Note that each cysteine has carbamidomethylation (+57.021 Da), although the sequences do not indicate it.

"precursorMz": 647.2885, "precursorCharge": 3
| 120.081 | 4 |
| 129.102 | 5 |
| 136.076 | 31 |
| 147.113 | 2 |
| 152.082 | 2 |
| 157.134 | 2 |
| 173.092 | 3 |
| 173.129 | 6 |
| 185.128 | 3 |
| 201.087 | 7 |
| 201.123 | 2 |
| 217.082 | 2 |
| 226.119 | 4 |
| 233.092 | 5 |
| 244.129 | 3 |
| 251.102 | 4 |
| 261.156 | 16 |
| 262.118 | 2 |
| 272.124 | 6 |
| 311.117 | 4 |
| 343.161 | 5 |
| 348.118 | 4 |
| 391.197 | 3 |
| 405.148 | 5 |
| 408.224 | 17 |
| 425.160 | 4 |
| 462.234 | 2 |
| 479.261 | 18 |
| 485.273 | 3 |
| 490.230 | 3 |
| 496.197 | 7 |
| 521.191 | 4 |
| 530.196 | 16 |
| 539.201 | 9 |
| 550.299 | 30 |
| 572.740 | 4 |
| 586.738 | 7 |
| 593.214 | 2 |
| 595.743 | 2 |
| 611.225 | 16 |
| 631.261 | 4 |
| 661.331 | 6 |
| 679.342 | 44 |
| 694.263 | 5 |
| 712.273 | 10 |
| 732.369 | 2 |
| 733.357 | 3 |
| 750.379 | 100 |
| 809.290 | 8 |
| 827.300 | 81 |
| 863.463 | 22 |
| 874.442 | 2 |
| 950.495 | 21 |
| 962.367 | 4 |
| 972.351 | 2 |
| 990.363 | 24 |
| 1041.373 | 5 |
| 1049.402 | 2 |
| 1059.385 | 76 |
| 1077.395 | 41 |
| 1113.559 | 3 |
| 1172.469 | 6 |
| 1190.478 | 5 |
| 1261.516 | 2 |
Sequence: [Acetyl]-HMNADTDYSIAEAAFNK
Match confidence: toss-up, 45%
Precursor neutral mass: 1938.844 Da
Fragment assignments: {"y_1": 147.11, "y_2": 261.16, "y_3": 408.22, "y_4": 479.26, "y_5": 550.30, "y_6": 679.34, "y_7": 750.38, "y_8": 863.46, "y_9": 950.50, "y_10": 1113.56, "b_2": 311.12, "b_3": 425.16, "b_4": 496.20, "b_5": 611.23, "b_6": 712.27, "b_7": 827.30, "b_8": 990.36, "b_9": 1077.40, "b_9²⁺": 539.20, "b_10": 1190.48, "b_10²⁺": 595.74, "b_11": 1261.52, "b_11²⁺": 631.26, "y_1-H2O": 129.10, "y_2-NH3": 244.13, "y_3-NH3": 391.20, "y_4-NH3": 462.23, "y_6-H2O": 661.33, "y_7-H2O": 732.37, "y_7-NH3": 733.36, "b_5-H2O": 593.21, "b_6-H2O": 694.26, "b_7-H2O": 809.29, "b_7-H2O²⁺": 405.15, "b_8-H2O": 972.35, "b_9-H2O": 1059.39, "b_9-H2O²⁺": 530.20, "b_10-H2O": 1172.47, "b_10-H2O²⁺": 586.74, "a_1": 152.08, "a_8": 962.37, "a_9": 1049.40, "int. IA-CO": 157.13, "int. AE-CO": 173.09, "int. SI-CO": 173.13, "int. IA": 185.13, "int. AE": 201.09, "int. SI": 201.12, "int. DT": 217.08, "int. YS-H2O": 233.09, "int. YS": 251.10, "int. FN": 262.12, "int. AEA": 272.12, "int. AEAA": 343.16, "Imm-F": 120.08, "Imm-Y": 136.08}

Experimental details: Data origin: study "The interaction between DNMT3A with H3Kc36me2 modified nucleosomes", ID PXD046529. Origin (species): Homo sapiens. Sample details: material: recombinant DNMT3A1 (1-427) in complex with H3Kc36me2 nucleosomes; treatment: EDC/sulfo-NHS cross-linking; extract: gel bands above DNMT3A1 1-427, tryptic digest. Digestion enzyme: trypsin. The instrument was Orbitrap Fusion Lumos.